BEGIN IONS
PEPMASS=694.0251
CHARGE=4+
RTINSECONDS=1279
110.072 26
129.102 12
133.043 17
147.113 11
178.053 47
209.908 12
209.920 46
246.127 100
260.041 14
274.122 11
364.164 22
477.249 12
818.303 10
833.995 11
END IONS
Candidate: C[Carbamidomethyl]IPRVNHC[Carbamidomethyl]DGHDDC[Carbamidomethyl]GDGSDEIGC[Carbamidomethyl]K
Certainty: 0.60
Other candidates: none in contention
Neutral mass: 2772.071 Da
Ion assignments: 110.072 imm. H, 129.102 y1-H2O, 133.043 a1, 147.113 y1, 246.127 a2, 274.122 b2, 364.164 y3, 477.249 y4, 833.995 y22 3+

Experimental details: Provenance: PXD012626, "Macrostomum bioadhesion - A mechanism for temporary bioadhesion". The sample material stems from Macrostomum lignano. Enzyme: trypsin. Mass spectrometer Q Exactive, fragmentation HCD.